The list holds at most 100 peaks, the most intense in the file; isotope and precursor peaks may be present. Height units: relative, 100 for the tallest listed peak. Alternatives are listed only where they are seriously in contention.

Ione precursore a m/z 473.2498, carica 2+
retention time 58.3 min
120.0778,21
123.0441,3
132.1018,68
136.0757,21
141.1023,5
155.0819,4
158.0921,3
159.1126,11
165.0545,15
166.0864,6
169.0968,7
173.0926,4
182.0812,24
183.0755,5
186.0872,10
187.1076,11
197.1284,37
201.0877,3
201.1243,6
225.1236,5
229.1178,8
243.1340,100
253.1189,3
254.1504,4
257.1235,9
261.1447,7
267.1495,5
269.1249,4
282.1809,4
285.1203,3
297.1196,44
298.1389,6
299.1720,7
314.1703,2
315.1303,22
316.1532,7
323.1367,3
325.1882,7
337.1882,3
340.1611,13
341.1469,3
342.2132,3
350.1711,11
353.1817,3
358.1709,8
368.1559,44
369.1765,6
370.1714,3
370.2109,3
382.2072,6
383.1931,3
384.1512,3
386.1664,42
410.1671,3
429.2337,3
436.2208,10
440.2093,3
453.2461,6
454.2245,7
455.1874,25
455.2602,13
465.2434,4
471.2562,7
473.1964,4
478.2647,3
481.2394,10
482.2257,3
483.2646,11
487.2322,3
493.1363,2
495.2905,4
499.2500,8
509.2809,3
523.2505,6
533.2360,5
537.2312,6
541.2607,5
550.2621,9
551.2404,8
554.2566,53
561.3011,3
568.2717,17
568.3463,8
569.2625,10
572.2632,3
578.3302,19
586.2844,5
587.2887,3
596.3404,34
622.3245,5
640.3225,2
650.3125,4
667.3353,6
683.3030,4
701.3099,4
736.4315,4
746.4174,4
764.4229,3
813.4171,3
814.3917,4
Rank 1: EANAISVEL
P(correct): 99%
PTMs: none
Monoisotopic mass: 944.4815 Da
Error: +3.8 ppm
Explained intensity: 44%
Bond coverage: 7 of 8
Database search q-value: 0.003
Order not fixed by the main ion series: E1-A2
Matched peaks: 132.1018 -> y1, 261.1447 -> y2, 201.0877 -> b2, 315.1303 -> b3, 386.1664 -> b4, 499.2500 -> b5, 586.2844 -> b6, 814.3917 -> b8, 243.1340 -> y2-H2O, 429.2337 -> y4-H2O, 183.0755 -> b2-H2O, 297.1196 -> b3-H2O, 368.1559 -> b4-H2O, 481.2394 -> b5-H2O, 482.2257 -> b5-NH3, 568.2717 -> b6-H2O, 569.2625 -> b6-NH3, 667.3353 -> b7-H2O, 173.0926 -> a2, 358.1709 -> a4, 471.2562 -> a5, 257.1235 -> int(ANA), 298.1389 -> int(SVE-H2O), 299.1720 -> int(NAI), 316.1532 -> int(SVE), 370.2109 -> int(ANAI), 587.2887 -> b6 isotope

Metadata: The biological source of the sample is Homo sapiens. Recorded for this sample: strain: C1R.B*35:01; material: B-lymphoblastoid cells; genotype: transfected with HLA-B*35:01; treatment: uninfected; extract: HLA class I peptides immunopurified with W6/32 antibody; fraction: pool 9. Proteolytic digestion was not part of the sample preparation. Recorded on Q Exactive.